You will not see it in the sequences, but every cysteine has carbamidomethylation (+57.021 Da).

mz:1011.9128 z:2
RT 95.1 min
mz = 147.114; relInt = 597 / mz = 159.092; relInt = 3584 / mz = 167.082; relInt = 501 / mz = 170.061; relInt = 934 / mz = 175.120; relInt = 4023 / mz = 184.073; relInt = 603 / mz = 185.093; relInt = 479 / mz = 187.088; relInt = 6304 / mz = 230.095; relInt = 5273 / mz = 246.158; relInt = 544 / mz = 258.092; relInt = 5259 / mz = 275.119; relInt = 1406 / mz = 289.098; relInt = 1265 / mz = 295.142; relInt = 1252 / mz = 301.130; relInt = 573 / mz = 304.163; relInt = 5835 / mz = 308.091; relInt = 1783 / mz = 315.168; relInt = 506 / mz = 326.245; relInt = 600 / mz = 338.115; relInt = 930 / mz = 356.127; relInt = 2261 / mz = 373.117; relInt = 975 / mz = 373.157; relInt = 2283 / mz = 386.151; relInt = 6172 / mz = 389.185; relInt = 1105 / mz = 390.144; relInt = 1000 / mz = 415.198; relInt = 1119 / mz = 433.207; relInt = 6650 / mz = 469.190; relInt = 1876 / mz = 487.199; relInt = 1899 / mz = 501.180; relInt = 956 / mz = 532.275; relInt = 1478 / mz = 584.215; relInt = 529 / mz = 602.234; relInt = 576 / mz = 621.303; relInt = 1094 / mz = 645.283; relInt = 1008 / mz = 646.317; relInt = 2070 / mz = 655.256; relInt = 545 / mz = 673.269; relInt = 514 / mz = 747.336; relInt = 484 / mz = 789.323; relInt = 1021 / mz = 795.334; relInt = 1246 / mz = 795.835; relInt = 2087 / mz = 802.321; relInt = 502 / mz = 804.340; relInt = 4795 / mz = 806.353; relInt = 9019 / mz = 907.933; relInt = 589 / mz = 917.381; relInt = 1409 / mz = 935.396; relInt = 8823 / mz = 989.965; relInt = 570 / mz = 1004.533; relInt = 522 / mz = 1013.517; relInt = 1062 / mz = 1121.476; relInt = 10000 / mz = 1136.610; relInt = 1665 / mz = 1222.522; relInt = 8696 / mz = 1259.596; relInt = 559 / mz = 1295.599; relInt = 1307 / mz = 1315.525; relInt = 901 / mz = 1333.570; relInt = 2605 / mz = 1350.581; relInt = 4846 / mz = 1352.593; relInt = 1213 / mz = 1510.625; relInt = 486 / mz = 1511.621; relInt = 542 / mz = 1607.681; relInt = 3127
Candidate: [Carbamyl]-WADPCQTWECNVEER
Conf.: 80%
Close rivals: something else (prob. 20%)
Fragment matches: 159.092 immonium W; 175.120 y1+; 230.095 b1+; 258.092 int(PC); 289.098 int(CQ); 301.130 b2+; 304.163 y2+; 386.151 int(PCQ); 390.144 int(CQT); 415.198 y3-H2O+; 433.207 y3+; 487.199 int(PCQT); 501.180 int(DPCQ); 532.275 y4+; 646.317 y5+; 789.323 y6-NH3+; 795.334 y12-H2O++; 795.835 y12-NH3++; 802.321 int(PCQTWE); 804.340 y12++; 806.353 y6+; 917.381 y7-H2O+; 935.396 y7+; 1121.476 y8+; 1222.522 y9+; 1333.570 y10-NH3+; 1350.581 y10+; 1510.625 y11+; 1511.621 y11+ isotope; 1607.681 y12+

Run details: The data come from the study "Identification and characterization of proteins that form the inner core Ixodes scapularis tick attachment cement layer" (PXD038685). The study covers Ixodes scapularis and Oryctolagus cuniculus. Experimental condition: extract: urea protein extract, trypsin digest. The proteins were cleaved with trypsin. These spectra were measured on Q Exactive HF.